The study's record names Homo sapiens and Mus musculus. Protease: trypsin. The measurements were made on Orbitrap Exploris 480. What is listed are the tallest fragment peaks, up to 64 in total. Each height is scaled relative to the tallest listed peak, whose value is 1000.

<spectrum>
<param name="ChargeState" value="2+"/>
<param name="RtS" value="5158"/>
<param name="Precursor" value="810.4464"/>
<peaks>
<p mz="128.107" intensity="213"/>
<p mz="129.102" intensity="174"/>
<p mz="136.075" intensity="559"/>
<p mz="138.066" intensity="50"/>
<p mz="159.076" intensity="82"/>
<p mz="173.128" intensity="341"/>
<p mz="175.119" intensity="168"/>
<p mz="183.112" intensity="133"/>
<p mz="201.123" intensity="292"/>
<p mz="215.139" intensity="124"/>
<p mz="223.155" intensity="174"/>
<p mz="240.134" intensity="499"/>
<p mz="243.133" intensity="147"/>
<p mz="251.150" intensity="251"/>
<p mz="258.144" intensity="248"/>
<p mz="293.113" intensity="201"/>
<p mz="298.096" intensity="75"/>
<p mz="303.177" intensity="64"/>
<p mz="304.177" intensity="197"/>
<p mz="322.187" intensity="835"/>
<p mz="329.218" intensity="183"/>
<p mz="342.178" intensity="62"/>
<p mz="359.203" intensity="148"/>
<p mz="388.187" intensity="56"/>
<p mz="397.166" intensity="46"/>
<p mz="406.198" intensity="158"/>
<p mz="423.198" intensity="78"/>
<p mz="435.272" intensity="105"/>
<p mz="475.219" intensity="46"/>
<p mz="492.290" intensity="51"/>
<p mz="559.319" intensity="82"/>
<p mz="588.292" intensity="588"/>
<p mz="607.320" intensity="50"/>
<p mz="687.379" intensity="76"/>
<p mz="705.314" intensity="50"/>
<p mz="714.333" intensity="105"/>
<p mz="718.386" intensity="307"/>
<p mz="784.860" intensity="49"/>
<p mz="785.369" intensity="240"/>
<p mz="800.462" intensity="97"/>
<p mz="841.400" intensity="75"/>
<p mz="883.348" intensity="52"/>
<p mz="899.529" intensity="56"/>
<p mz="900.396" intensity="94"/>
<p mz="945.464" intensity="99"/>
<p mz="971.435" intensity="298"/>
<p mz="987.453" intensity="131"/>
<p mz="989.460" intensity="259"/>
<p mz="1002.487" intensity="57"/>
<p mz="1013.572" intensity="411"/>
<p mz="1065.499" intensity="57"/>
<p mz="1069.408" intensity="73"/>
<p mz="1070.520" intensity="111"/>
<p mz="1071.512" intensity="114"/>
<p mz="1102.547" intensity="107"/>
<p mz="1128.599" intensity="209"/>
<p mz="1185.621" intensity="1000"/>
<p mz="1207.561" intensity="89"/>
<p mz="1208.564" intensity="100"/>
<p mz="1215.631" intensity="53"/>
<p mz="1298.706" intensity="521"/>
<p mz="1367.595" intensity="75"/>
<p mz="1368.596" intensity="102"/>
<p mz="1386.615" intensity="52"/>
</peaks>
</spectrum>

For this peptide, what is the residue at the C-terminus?
Arginine, i.e. R.

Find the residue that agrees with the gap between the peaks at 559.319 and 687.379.
The gap equals 128.060 and corresponds to glutamine (Q), which has a residue mass of 128.059.

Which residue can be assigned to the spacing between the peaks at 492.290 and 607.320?
The spacing comes out at 115.030. That corresponds to asparagine (N) with deamidation, residue mass 115.027.

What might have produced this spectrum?
ALHLGN(deam)NVLQSLPSR
Est. probability: 99%

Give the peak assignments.
175.119 is y1, 304.177 is b3-H2O, 322.187 is b3, 342.178 is y3-NH3, 359.203 is y3, 423.198 is internal HLGN(deam), 435.272 is b4, 492.290 is b5, 559.319 is y5, 607.320 is b6, 687.379 is y6, 718.386 is y13^2, 800.462 is y7, 899.529 is y8, 1013.572 is y9, 1128.599 is y10, 1185.621 is y11, 1298.706 is y12

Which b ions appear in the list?
b3, b4, b5 and b6.